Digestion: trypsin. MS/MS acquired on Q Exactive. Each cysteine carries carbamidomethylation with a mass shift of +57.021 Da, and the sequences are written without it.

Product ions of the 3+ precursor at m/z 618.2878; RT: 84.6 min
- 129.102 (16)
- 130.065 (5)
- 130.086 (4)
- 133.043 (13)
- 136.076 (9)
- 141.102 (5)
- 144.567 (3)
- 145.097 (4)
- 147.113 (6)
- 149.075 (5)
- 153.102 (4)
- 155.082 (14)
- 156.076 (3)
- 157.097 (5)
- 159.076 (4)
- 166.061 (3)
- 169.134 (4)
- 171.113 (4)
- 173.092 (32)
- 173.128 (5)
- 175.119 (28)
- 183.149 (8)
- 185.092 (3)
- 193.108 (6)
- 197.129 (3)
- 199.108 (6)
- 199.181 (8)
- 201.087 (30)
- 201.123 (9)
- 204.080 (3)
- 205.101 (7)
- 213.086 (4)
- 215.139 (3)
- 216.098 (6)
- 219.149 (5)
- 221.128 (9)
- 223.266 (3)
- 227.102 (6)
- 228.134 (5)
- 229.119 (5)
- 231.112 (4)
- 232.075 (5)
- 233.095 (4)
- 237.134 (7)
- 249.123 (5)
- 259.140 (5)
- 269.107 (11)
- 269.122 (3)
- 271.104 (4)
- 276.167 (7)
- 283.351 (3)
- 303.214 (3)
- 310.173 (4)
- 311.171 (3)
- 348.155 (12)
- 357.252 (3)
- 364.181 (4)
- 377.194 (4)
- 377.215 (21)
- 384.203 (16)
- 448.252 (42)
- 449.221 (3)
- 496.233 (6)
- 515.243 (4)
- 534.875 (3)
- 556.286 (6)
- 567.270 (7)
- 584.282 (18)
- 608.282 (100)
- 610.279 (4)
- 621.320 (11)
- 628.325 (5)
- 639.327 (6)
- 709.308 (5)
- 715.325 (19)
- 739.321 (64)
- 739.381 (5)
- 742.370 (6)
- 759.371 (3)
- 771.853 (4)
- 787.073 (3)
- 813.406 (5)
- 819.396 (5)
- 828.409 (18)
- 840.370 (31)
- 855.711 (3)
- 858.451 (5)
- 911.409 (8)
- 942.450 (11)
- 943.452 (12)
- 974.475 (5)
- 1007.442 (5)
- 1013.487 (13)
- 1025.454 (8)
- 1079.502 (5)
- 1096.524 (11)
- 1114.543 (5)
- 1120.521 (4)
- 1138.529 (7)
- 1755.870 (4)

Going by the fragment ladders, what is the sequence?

Precursor (3+) at m/z 618.2878: neutral mass 1851.842 Da.

y-ion ladder, read starting at the C-terminus, from H2O plus a proton (19.018):
y1 175.119: +156.101 = R
y2 276.167: +101.048 = T
y3 377.215: +101.048 = T
y4 448.252: +71.037 = A
y5 608.282: +160.030 = C(+57.02)
y6 739.321: +131.039 = M
y7 840.370: +101.049 = T
y8 911.409: +71.039 = A
y9 1025.454: +114.045 = N
y10 1138.529: +113.075 = L/I
From the last y ion to the whole peptide (MH+): 714.32 = an unassigned stretch

Reading from the N-terminal end, the b series starts at a proton (1.007):
b2 201.087: +200.080 = tentatively A + E, order unknown
b3 348.155: +147.068 = F
b5 584.282: +236.127 = tentatively H + V, order unknown
b6 715.325: +131.043 = M
b7 828.409: +113.084 = L/I
b8 942.450: +114.041 = N
b9 1013.487: +71.037 = A
b10 1114.543: +101.056 = T

Reading, N- to C-terminus: [200.080 Da]F[236.127 Da]MLNATMCATTR (unresolved stretches are given as masses). L stands for leucine or isoleucine, which have the same mass.

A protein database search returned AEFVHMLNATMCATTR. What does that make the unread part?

- AE: calculated 200.080, observed 200.080
- VH: calculated 236.127, observed 236.127
Calculated mass 1851.843 Da; observed 1851.842 Da.

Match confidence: 0.99
Ion assignments:
- y1, 175.119
- y2, 276.167
- y3, 377.215
- y4, 448.252
- y5, 608.282
- y6, 739.321
- y7, 840.370
- y8, 911.409
- y9, 1025.454
- y10, 1138.529
- b2, 201.087
- b3, 348.155
- b5, 584.282
- b6, 715.325
- b7, 828.409
- b8, 942.450
- b9, 1013.487
- b10, 1114.543
- y2-NH3, 259.140
- y9-H2O, 1007.442
- y10-H2O, 1120.521
- b10-H2O, 1096.524
- a2, 173.092
- a5, 556.286
- CA-CO internal, 204.080
- TM-CO internal, 205.101
- LN internal, 228.134
- CA internal, 232.075
- TM internal, 233.095
- VH internal, 237.134
- HM internal, 269.107
- FVH internal, 384.203
- HMLN internal, 496.233
- FVHM internal, 515.243
- Imm-C(cam), 133.043
- b8 M+1, 943.452